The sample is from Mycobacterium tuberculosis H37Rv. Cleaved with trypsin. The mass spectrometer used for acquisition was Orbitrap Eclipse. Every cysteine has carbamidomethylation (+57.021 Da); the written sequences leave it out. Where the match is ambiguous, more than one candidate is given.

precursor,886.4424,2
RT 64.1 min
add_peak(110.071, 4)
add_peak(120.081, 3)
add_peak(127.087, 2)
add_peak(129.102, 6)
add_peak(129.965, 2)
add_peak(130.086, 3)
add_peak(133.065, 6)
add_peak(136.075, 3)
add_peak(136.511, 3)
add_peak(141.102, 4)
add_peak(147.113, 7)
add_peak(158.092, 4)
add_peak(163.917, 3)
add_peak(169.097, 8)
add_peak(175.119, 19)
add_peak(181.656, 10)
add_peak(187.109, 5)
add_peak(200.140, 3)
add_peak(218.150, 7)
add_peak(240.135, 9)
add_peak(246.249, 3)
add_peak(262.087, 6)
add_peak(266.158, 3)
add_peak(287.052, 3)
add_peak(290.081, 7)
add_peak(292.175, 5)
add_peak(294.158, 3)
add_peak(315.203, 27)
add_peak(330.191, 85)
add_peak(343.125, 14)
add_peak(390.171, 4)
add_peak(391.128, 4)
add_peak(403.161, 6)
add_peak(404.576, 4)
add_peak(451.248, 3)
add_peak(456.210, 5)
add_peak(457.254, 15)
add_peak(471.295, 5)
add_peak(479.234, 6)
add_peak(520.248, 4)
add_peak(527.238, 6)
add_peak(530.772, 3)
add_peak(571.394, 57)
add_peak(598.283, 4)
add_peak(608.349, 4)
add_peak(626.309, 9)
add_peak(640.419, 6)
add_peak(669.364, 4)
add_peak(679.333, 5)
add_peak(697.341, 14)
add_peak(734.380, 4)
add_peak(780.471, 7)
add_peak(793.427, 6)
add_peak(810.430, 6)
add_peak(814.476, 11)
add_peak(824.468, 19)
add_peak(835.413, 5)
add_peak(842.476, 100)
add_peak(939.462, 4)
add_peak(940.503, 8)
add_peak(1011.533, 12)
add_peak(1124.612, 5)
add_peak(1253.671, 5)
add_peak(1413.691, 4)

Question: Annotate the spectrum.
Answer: immonium H 110.071 | immonium F 120.081 | y1-H2O 129.102 | y1-NH3 130.086 | y1 147.113 | b2-H2O 169.097 | b2 187.109 | y2-H2O 200.140 | y2 218.150 | b3-H2O 240.135 | y3 315.203 | y5 471.295 | y6 608.349 | y8 793.427 | y9 940.503 | y10 1011.533 | y11 1124.612 | y12 1253.671 | y13 1413.691

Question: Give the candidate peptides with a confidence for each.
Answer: VSATCELAFGQHGVPAK
Probability: 99%